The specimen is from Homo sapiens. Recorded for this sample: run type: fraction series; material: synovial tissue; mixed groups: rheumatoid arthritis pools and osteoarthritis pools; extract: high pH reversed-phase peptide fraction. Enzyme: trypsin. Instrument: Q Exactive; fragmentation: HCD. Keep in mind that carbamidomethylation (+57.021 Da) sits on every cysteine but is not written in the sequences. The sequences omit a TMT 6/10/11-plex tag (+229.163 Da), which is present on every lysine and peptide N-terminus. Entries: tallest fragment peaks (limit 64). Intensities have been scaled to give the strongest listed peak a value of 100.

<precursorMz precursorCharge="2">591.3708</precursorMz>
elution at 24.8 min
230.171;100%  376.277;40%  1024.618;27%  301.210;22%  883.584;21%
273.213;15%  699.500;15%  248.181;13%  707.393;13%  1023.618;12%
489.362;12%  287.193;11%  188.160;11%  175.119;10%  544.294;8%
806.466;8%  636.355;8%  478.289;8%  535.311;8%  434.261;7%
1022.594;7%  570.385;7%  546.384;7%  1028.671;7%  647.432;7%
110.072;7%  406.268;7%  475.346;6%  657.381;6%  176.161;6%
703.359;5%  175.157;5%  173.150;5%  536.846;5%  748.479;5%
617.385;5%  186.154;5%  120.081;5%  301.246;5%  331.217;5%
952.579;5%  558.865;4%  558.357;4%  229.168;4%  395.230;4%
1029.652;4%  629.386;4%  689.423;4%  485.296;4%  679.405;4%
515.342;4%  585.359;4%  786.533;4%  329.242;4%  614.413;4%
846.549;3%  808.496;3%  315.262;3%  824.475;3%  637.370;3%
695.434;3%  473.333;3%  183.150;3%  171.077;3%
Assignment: GFTTAVK
Assignment confidence: firm
PTMs: only the fixed ones; Calculated mass: 1180.7222 Da; Intensity explained: 40%; Cleavages seen: 6 of 6; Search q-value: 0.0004; Protein match: 1-acyl-sn-glycerol-3-phosphate acyltransferase gamma (AGPAT3, Q9NRZ7); Species: Homo sapiens; Neutral mass: 1180.727 Da; Order not fixed by the main ion series: none
Peak annotations: 120.081 imm. F | 230.171 whole tag | 287.193 b1 | 376.277 y1 | 406.268 a2 | 434.261 b2 | 475.346 y2 | 535.311 b3 | 546.384 y3 | 636.355 b4 | 647.432 y4 | 707.393 b5 | 748.479 y5 | 806.466 b6